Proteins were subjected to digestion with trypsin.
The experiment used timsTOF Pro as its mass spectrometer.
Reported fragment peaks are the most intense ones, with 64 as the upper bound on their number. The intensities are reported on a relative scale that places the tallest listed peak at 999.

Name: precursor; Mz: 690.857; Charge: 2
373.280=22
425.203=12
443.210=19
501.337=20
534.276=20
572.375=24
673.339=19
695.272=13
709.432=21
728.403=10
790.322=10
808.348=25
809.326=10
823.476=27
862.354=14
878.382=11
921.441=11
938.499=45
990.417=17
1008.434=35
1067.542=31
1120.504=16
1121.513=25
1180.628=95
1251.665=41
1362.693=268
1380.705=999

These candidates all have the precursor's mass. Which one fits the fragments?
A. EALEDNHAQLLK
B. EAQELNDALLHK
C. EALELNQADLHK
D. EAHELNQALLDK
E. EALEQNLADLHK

A, namely EALEDNHAQLLK. b and y ions matched: 13 for A, 2 for B, 6 for C, 2 for D and 6 for E.

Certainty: confident
Fragment ions: y3 (373.280); b4-H2O (425.203); b4 (443.210); y4 (501.337); y9++ (534.276); y5 (572.375); y6 (709.432); y7 (823.476); y8 (938.499); b9-H2O (990.417); b9 (1008.434); y9 (1067.542); b10 (1121.513); y10 (1180.628); y11 (1251.665); parent (1380.705)